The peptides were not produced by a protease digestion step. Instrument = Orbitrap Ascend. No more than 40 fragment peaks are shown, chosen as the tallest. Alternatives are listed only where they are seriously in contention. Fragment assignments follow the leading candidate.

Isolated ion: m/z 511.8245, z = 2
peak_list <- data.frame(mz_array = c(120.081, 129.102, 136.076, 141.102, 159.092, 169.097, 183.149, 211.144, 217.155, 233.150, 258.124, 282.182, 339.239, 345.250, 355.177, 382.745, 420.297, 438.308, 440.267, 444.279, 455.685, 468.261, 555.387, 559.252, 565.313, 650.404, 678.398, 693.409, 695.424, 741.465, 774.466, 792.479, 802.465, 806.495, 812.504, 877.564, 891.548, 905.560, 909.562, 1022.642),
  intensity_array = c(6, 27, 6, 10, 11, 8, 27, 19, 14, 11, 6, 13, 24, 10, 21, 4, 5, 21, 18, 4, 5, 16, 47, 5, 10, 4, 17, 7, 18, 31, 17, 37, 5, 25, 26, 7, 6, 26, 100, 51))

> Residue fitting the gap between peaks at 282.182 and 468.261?
The gap comes to 186.079. The residue that fits is tryptophan (W), residue mass 186.079.

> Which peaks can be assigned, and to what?
y8	909.562
prec	1022.642
y5	555.387
y6	741.465
a2	183.149
b8	905.560
y7	812.504
b7	806.495
int. PIK	339.239
int. PIKV	438.308
int. PAW	355.177
b2	211.144
a4	440.267
b6	678.398
b4	468.261
y2	217.155
b3	282.182
immonium W	159.092
y3	345.250
int. PA-CO	141.102
b5	565.313
int. PA	169.097
a8	877.564
int. PAWPIK	693.409
int. AW	258.124
b8-H2O 2+	444.279
a6	650.404

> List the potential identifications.
LPAWPIKVV
Chance of being right: 99%

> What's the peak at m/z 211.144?
For m/z 211.144, the assignment is b2: the first 2 residues (LP), charge 1+.

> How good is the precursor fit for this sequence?
Calc. m/z 511.8235, error +2.0 ppm.